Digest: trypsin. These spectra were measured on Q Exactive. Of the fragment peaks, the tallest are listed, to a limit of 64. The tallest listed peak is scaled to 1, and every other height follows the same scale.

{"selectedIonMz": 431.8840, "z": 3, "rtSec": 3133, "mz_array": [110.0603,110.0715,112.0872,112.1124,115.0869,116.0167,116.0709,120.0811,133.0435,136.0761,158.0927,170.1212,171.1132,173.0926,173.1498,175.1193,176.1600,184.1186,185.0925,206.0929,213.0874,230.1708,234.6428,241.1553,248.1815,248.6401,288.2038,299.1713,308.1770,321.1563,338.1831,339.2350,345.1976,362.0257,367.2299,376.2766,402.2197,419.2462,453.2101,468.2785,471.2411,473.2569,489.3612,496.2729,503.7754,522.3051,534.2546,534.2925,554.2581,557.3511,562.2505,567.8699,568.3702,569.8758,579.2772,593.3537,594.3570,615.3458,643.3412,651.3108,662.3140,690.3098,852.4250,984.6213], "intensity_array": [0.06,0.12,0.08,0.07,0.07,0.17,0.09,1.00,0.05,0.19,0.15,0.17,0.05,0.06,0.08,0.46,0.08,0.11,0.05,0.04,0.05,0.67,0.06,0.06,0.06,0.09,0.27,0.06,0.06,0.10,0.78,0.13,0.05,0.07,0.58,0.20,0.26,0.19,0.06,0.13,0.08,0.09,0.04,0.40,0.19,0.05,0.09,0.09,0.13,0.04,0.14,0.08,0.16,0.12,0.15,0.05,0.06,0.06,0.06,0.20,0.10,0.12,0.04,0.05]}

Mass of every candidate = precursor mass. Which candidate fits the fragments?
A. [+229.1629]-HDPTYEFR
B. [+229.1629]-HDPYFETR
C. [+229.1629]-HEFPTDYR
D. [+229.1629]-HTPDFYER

C

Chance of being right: 0.99
Identified fragments:
110.0715,Imm-H
112.0872,Imm-R-NH3
120.0811,Imm-F
136.0761,Imm-Y
158.0927,y1-NH3
175.1193,y1
184.1186,b1 2+
230.1708,intact tag
248.6401,b2 2+
321.1563,y2-NH3
338.1831,y2
339.2350,a1
367.2299,b1
453.2101,y3
468.2785,a2
496.2729,b2
554.2581,y4
615.3458,a3
643.3412,b3
651.3108,y5